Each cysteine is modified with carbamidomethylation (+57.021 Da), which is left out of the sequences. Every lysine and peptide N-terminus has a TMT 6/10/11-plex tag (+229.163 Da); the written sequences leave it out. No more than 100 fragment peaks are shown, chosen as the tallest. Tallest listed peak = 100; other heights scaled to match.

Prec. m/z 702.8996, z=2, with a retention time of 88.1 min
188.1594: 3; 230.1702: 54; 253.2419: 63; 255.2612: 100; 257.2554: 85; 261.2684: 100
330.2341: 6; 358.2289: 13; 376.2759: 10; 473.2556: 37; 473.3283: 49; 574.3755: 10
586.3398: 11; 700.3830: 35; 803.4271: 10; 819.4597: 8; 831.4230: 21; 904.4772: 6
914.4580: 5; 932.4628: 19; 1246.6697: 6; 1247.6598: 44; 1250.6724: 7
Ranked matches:
1) QDLNMTPK, 0.99
Modifications: only the fixed ones; Molecular formula: C55[13C]8H107N13[15N]2O18S; Monoisotopic mass: 1403.7848 Da; Explained intensity: 42%; Backbone bonds with an ion: 7 of 7; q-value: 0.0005; Protein's organism: Mytilus galloprovincialis; Measured neutral mass: 1403.785 Da
Peak annotations:
cleaved tag 230.17
y2 473.33
b2 473.26
b4 700.38
b5 831.42
b6 932.46
b1 358.23
b3 586.34
a5 803.43
y1 376.28
y3 574.38
y5 819.46
a6 904.48
a1 330.23
b6-H2O 914.46

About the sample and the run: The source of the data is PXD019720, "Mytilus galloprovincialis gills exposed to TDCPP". The sample originates from Mytilus galloprovincialis. Cleaved with trypsin. The experiment used LTQ Orbitrap Elite as its mass spectrometer.